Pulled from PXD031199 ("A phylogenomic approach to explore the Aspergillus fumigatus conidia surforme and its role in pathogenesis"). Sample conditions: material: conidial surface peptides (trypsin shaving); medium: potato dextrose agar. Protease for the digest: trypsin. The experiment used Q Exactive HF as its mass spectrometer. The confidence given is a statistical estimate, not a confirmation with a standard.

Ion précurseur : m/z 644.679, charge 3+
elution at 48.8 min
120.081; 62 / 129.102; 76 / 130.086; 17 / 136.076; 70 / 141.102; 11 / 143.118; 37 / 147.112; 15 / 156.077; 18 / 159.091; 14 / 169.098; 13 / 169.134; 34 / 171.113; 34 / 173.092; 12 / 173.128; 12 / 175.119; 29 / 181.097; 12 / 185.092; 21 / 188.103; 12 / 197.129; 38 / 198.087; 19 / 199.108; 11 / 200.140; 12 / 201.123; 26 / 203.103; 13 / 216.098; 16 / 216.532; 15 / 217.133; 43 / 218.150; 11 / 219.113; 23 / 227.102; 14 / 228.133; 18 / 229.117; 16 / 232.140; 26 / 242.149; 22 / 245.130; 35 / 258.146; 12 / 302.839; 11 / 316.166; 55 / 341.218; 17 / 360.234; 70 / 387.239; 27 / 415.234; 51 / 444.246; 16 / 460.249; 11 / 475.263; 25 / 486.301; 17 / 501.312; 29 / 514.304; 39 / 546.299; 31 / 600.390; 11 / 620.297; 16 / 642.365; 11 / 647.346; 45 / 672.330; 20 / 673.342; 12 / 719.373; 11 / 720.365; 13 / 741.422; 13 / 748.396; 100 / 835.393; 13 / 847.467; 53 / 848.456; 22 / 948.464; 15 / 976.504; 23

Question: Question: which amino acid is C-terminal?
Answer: K = lysine.

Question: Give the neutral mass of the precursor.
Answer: Neutral mass = 3 × (m/z − 1.00728) = 1931.015 Da.

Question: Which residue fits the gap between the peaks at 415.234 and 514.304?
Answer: The peaks are 99.070 apart, matching valine (V) with residue mass 99.068.

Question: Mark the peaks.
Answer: y_1 147.112, y_3 360.234, y_4 475.263, y_5 546.299, y_6 647.346, y_7 748.396, y_8 847.467, y_9 976.504, b_2 197.129, b_4 415.234, b_5 514.304, b_8 741.422, y_1-H2O 129.102, y_1-NH3 130.086, a_2 169.134, a_4 387.239, int VGA 228.133, int PFA 316.166, imm(F) 120.081

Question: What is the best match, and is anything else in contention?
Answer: VPFAVVGANTEVTTADGRK [firm, 99%]

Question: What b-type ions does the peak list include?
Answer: b2, b4, b5 and b8.

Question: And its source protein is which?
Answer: Cell division control protein 3 (ALT_3120, A0AAN4PFW4, Aspergillus lentulus), residues 351 to 369 (other genes whose proteins hold it: 3).

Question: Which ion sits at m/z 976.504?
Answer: m/z 976.504 is y_9: the last 9 residues (EVTTADGRK), charge 1+.

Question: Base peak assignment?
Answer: m/z 748.396 is assigned as y_7, that is, the last 7 residues (TTADGRK), charge 1+.